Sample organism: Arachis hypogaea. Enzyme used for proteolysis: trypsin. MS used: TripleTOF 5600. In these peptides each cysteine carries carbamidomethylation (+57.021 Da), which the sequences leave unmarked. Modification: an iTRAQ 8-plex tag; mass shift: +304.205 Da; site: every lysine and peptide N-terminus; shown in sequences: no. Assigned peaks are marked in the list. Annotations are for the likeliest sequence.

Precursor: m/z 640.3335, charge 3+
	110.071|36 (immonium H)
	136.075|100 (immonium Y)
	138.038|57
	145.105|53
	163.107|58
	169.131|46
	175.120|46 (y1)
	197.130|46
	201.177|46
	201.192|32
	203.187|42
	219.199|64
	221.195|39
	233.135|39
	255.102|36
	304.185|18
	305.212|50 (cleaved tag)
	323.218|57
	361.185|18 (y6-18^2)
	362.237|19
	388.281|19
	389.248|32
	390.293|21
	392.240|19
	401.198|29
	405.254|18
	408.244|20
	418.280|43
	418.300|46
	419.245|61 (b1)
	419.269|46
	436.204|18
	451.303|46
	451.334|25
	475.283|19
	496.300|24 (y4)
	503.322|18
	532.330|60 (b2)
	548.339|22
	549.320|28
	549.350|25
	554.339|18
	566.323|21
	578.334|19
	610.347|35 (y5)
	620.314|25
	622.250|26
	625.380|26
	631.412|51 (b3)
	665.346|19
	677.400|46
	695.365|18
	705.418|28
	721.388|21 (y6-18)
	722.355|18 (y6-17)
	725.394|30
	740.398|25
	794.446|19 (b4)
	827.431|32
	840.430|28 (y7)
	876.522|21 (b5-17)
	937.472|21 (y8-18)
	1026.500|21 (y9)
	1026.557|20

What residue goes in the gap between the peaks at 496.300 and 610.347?
With a residue mass of 114.043, asparagine (N) matches the gap of 114.047.

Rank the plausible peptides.
NIVYVADTENHALR (high, 99%)

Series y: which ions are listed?
y1, y4, y5, y7 and y9.